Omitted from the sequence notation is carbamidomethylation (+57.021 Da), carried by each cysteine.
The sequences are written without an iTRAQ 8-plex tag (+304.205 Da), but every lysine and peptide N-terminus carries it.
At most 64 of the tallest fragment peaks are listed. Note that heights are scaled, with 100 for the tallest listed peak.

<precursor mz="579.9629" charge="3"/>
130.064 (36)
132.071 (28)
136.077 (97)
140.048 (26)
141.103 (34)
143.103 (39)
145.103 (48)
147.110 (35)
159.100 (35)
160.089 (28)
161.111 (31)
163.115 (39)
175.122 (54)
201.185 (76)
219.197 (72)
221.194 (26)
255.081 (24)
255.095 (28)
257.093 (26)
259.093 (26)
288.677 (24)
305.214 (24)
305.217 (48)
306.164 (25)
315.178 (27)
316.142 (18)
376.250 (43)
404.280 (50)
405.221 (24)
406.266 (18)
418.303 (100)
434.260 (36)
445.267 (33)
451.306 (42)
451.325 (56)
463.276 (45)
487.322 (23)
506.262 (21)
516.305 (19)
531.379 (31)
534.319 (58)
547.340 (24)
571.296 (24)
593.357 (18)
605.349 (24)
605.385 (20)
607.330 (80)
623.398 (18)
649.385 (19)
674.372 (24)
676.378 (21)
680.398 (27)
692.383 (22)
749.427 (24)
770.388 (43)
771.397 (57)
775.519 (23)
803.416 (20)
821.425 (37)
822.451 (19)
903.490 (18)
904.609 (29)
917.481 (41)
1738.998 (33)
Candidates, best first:
1. ASAASEFYTTVMR, probability 99%
Formula: C69[13C]7H120N19[15N]O24S | Theoretical neutral mass: 1736.8710 Da | Mass error: -2.4 ppm | Share of listed intensity explained: 30% | Backbone bonds with an ion: 11 of 12 | Observed mass: 1736.867 Da | Order taken from the database: none
Ions assigned: imm(Y) 136.077; y1+ 175.122; tag ion 305.214; y2+ 306.164; b1+ 376.250; y3+ 405.221; b2-H2O+ 445.267; b2+ 463.276; b3-H2O+ 516.305; b3+ 534.319; b4+ 605.349; y5+ 607.330; b5-H2O+ 674.372; b5+ 692.383; y6+ 770.388; b6-H2O+ 803.416; b6+ 821.425

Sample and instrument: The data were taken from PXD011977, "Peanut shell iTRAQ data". The sample comes from Arachis hypogaea. Proteolysis was carried out with trypsin. Note that the instrument was TripleTOF 5600.